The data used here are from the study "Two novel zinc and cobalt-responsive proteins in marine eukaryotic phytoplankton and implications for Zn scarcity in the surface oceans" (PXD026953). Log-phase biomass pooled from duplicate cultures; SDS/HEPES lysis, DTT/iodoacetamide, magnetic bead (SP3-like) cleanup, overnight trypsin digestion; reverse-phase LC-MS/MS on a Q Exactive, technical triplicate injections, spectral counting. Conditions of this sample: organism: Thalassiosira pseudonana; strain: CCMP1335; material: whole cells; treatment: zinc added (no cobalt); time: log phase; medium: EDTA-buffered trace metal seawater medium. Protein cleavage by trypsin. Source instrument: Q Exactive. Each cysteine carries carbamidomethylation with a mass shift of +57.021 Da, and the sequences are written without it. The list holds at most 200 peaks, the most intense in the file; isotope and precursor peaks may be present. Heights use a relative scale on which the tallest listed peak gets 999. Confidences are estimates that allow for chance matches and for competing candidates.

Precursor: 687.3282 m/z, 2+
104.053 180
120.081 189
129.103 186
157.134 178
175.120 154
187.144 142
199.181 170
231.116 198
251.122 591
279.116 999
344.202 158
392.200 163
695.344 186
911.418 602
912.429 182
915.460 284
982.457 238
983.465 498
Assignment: MFIASETSAFNR
Reliability: high
Mods: none
Formula: C60H92N16O19S
Precursor mass error: -2.0 ppm
Explained intensity: 66%
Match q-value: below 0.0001
Source protein: Glutamine--fructose-6-phosphate aminotransferase [isomerizing] (THAPSDRAFT_39696, B8BVN5)
Residues: 192-203
Precursor neutral mass: 1372.642 Da
Stretches of unproven order: M1-F2, S5-E6, T7-N11
Peak assignments:
| m/z | ion |
|---|---|
| 104.053 | imm. M |
| 120.081 | imm. F |
| 175.120 | y1 |
| 251.122 | a2 |
| 279.116 | b2 |
| 392.200 | b3 |
| 695.344 | y6 |
| 911.418 | y8 |
| 912.429 | y8 13C |
| 982.457 | y9 |